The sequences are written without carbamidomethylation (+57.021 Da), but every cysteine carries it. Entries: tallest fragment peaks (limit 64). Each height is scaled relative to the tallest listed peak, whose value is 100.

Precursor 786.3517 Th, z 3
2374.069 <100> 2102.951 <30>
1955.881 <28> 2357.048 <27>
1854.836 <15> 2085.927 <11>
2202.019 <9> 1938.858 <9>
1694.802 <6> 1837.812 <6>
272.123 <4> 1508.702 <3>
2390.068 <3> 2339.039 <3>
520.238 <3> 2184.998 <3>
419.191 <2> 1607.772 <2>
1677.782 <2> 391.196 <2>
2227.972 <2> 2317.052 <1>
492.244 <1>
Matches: no confident match
Precursor neutral mass: 2356.033 Da

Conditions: Organism of origin: Mus musculus. The protease used was trypsin. Instrument | timsTOF Pro 2. Processing: isotope clusters collapsed and converted to charge 1; other peaks left as measured.